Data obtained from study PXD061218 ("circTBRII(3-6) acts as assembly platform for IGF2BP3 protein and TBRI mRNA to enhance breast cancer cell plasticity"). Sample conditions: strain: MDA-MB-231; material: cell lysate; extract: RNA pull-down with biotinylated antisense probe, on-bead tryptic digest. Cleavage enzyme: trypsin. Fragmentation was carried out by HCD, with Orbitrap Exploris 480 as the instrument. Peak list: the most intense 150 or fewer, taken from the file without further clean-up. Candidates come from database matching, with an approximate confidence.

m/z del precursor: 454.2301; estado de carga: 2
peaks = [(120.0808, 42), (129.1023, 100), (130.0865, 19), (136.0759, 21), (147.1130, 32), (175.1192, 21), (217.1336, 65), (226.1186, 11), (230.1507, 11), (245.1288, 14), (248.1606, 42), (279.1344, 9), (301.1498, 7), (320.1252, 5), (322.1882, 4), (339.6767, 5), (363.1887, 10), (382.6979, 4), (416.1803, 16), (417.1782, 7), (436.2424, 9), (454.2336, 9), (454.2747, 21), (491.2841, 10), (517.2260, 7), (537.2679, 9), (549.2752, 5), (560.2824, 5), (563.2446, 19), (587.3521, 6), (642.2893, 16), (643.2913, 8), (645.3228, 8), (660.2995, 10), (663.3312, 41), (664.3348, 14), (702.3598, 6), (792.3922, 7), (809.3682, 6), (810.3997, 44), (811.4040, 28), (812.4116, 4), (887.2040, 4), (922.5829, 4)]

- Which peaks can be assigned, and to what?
  120.0808: imm F
129.1023: y1-H2O
130.0865: y1-NH3
147.1130: y1
217.1336: a2
230.1507: y2-H2O
245.1288: b2
248.1606: y2
301.1498: int GDK
320.1252: int FGD
363.1887: y3
416.1803: int GDKD
417.1782: b4
454.2336: parent++
491.2841: y4
642.2893: b6-H2O
643.2913: b6-H2O M+1
645.3228: y6-H2O
660.2995: b6
663.3312: y6
664.3348: y6 M+1
792.3922: y7-H2O
810.3997: y7
811.4040: y7 M+1
812.4116: y7 M+2

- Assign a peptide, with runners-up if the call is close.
  PFGDKDTK
Probability correct: 0.99

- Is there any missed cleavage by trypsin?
  Missed after K5; count 1.